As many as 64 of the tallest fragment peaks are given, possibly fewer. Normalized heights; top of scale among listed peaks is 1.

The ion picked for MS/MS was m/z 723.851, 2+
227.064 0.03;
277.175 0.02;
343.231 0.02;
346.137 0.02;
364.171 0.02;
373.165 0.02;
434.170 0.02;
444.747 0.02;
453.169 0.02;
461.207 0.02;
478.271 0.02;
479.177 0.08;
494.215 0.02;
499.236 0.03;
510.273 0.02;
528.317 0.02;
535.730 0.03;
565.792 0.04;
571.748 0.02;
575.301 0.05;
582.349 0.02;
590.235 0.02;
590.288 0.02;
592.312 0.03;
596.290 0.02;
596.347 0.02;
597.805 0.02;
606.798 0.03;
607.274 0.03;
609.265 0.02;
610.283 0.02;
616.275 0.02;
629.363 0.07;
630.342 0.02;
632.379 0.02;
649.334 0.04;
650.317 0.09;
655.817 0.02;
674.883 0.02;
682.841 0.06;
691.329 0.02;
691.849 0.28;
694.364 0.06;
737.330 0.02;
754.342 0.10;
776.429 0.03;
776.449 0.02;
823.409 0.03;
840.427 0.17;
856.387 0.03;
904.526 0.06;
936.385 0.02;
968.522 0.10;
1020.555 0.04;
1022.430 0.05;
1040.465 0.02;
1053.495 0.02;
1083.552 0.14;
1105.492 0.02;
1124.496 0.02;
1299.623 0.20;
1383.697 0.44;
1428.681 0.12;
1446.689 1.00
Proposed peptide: FSEDKFTNAM[+15.9949]IK
Probability correct: 99%
Lower-ranked matches: -
PTMs: oxidation on M10
Bonds covered: 9 of 11
Observed mass: 1445.687 Da
Residues the ladder does not order: M10-K12
Fragment ions:
y4: 478.271
y5: 592.312
y7: 840.427
y8: 968.522
y9: 1083.552
y10^2+: 606.798
y11: 1299.623
y11^2+: 650.317
b4: 479.177
b5: 607.274
b6: 754.342
b9: 1040.465
y3-64: 343.231
y5-64: 528.317
y6-64: 629.363
y7-64: 776.429
y7-17: 823.409
y8-64: 904.526
b3-18: 346.137
precursor-64^2+: 691.849
precursor: 1446.689
internal TNAM[+15.9949]: 434.170

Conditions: Peptides were generated by digestion with trypsin. What were the spectra measured on? timsTOF Pro.